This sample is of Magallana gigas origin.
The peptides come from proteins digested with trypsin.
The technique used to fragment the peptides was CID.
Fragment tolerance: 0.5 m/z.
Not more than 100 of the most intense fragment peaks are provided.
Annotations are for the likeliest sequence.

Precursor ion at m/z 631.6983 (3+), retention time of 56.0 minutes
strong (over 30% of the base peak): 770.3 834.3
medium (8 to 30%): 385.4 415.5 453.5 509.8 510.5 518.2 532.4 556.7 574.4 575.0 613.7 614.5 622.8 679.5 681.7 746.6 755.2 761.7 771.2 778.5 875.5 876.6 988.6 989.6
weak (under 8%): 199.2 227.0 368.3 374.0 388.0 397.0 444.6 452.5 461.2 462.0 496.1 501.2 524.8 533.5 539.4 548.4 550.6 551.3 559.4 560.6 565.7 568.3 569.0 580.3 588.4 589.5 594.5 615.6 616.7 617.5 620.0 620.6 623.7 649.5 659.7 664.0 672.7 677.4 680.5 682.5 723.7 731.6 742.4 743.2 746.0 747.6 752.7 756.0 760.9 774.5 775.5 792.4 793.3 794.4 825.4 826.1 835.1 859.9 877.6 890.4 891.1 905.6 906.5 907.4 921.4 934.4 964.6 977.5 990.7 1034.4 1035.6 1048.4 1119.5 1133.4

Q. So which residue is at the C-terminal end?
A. Arginine [R].

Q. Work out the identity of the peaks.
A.
| m/z | ion |
|---|---|
| 385.4 | y3 |
| 452.5 | b4 |
| 453.5 | b8++ |
| 509.8 | b9++ |
| 532.4 | y4 |
| 533.5 | y4 13C |
| 556.7 | y14+++ |
| 574.4 | b10++ |
| 681.7 | b12++ |
| 746.6 | y6 |
| 747.6 | y6 13C |
| 755.2 | b13++ |
| 770.3 | y13++ |
| 774.5 | b7 |
| 834.3 | y14++ |
| 875.5 | y7 |
| 876.6 | y7 13C |
| 905.6 | b8 |
| 988.6 | y8 |
| 989.6 | y8 13C |

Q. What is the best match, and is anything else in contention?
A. IIKPANHMIEITFPIR [0.99]

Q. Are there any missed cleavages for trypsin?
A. No missed cleavages.

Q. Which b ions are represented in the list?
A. b4, b7, b8, b9, b10, b12 and b13.

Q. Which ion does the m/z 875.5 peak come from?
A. m/z 875.5 represents y7, namely the last 7 residues (EITFPIR), charge 1+.

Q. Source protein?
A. glutamate dehydrogenase [NAD(P)(+)] (CGI_10017227, K1QRQ2), residues 91 to 106.